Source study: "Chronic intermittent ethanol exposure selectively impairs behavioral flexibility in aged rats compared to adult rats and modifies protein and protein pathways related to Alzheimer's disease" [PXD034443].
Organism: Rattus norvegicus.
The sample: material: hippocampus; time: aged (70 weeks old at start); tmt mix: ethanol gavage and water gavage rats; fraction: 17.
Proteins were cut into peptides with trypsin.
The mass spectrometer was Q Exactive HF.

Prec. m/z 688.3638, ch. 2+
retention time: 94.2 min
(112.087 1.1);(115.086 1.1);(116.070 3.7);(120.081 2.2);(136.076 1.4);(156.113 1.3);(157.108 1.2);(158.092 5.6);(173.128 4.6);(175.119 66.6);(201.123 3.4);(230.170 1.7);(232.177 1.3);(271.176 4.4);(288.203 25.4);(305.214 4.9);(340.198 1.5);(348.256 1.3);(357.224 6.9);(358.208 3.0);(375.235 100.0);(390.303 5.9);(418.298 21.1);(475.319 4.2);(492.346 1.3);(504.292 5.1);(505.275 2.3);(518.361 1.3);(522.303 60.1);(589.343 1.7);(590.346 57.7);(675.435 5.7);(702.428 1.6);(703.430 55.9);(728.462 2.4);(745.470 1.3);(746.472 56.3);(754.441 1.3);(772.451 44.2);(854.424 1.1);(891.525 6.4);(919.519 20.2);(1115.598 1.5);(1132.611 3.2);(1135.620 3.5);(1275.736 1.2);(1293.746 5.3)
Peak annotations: 112.087 [imm. R-NH3] | 120.081 [imm. F] | 157.108 [y1-H2O] | 158.092 [y1-NH3] | 173.128 [internal-SL-CO] | 175.119 [y1] | 201.123 [internal-SL] | 271.176 [y2-NH3] | 288.203 [y2] | 305.214 [whole tag] | 357.224 [y3-H2O] | 358.208 [y3-NH3] | 375.235 [y3] | 390.303 [a1] | 418.298 [b1] | 475.319 [b2] | 504.292 [y4-H2O] | 505.275 [y4-NH3] | 522.303 [y4] | 590.346 [b3] | 675.435 [a4] | 703.430 [b4] | 854.424 [b5]
Matches: {"(+304.21)-LGDIC(+47.98)FSLR": "highly likely"}
Elemental formula: C53[13C]7H99N13[15N]2O19S | Precursor mass error: -0.5 ppm | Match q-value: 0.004 | Neutral mass: 1374.713 Da